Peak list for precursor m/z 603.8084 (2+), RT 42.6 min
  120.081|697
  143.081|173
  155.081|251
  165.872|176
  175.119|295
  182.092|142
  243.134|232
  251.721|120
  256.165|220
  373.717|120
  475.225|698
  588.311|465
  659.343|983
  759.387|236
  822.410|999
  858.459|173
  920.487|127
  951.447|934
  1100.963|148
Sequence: AAIEYAIENGR
Probability: 99%
Modifications: none
Elemental formula: C52H83N15O18
Precursor error: -1.5 ppm
Share of listed intensity explained: 70%
Matched peaks:
b(2): 143.08
y(1): 175.12
int(IE): 243.13
b(3): 256.17
y(4): 475.23
y(5): 588.31
y(6): 659.34
y(7): 822.41
y(8): 951.45

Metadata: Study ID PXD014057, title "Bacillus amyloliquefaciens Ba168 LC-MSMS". The sample was prepared from Bacillus amyloliquefaciens. Recorded for this sample: strain: Ba168 (CGMCC 6462); material: culture supernatant proteins; medium: inorganic nitrogen medium (glucose, ammonium sulfate); time: 72 h; extract: ammonium sulfate precipitate, tryptic digest. The enzyme used for digestion was trypsin. The peptides were measured on Q Exactive.